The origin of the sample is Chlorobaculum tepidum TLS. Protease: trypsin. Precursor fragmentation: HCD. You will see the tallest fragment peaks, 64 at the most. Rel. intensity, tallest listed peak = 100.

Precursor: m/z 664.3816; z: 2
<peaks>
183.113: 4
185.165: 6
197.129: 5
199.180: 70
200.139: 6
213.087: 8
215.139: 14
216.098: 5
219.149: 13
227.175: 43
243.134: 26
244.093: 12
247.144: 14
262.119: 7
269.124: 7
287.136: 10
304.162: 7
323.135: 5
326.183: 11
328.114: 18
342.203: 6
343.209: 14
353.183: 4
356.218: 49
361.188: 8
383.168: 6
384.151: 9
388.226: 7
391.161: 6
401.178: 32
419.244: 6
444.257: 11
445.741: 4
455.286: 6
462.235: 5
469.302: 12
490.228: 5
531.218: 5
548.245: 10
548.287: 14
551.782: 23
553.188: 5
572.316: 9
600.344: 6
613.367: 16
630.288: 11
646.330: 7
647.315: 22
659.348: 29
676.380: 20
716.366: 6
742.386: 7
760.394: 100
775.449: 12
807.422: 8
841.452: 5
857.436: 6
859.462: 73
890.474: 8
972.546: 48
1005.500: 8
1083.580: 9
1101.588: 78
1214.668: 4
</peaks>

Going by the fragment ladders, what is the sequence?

Given a precursor m/z of 664.3816 and a charge of 2+, the neutral mass equals 1326.749 Da.

y ions in order from the C-terminus, measured from water plus a proton (19.018):
y? 343.209: +324.191 = unidentified residues
y? 444.257: +101.048 = T
y? 572.316: +128.059 = Q
y? 659.348: +87.032 = S
y? 760.394: +101.046 = T
y? 859.462: +99.068 = V
y? 972.546: +113.084 = L/I
y? 1101.588: +129.042 = E
y? 1214.668: +113.080 = L/I
Remaining mass between the last y ion and MH+: 113.09 = L/I

b series, reading in from the N-terminus, initial value a proton (1.007):
b2 227.175: +226.168 = perhaps L/I + L/I
b3 356.218: +129.043 = E
b4 469.302: +113.084 = L/I

The steps fix LLELVTSQT(324.191 Da), where a mass stands for residues that they leave open. Each L may be isoleucine.

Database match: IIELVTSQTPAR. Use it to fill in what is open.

324.191 Da is PAR, whose residues add up to 324.191.
Total: 1326.751 Da calculated, 1326.749 Da from the precursor.

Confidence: very strong
What each peak is:
199.180: a2
215.139: int IE-CO
216.098: int SQ
227.175: b2
243.134: int IE
326.183: y3-NH3
342.203: int ELV
343.209: y3
356.218: b3
444.257: y4
455.286: int IELV
469.302: b4
572.316: y5
659.348: y6
742.386: y7-H2O
760.394: y7
841.452: y8-H2O
859.462: y8
972.546: y9
1083.580: y10-H2O
1101.588: y10
1214.668: y11